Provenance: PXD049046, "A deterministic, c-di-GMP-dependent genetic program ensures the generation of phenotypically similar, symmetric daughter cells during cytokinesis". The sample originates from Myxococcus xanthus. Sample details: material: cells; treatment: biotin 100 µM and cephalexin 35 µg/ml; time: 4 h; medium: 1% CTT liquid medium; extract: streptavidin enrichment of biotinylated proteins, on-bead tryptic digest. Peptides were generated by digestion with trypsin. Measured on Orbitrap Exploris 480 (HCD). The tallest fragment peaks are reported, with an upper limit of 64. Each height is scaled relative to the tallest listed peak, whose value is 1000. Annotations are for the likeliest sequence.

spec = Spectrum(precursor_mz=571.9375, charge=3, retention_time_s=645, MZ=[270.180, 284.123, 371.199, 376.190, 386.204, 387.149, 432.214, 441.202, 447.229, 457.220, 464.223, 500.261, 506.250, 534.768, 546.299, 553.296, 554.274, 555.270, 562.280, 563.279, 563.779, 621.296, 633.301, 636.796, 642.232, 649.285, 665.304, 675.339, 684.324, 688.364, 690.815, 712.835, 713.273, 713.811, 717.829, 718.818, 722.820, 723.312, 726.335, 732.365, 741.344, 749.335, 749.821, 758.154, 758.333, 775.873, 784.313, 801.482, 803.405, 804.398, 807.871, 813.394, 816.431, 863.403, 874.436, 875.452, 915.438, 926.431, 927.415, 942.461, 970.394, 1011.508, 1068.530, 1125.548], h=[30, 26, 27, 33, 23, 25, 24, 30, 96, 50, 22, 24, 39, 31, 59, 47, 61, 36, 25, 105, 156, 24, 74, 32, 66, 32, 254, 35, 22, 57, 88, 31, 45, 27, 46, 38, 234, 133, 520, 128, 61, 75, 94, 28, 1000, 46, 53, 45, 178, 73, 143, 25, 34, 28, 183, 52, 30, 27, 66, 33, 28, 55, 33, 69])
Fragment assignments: 758.333 y16^2; 726.335 y16-64^2; 665.304 y14^2; 722.820 y15^2; 874.436 y9; 803.405 y8; 807.871 y17^2; 732.365 y7; 563.279 y12^2; 447.229 y4; 749.821 y16-17^2; 690.815 y15-64^2; 749.335 y16-18^2; 633.301 y14-64^2; 1125.548 y12; 554.274 y12-18^2; 546.299 y5; 1011.508 y10; 775.873 y17-64^2; 506.250 y10^2; 675.339 y6; 1068.530 y11; 376.190 y3; 636.796 y13^2; 534.768 y11^2; 270.180 b3; 713.811 y15-18^2
Top candidate: VVADGM[Oxidation]GGHAAGEVASNR
Confidence: near certain
Close rivals: none in contention
Modified residues: oxidation on M6
Chemical formula: C68H112N24O26S
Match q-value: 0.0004
Cleavage: one end was not made by the enzyme
Order taken from the database: S16-R18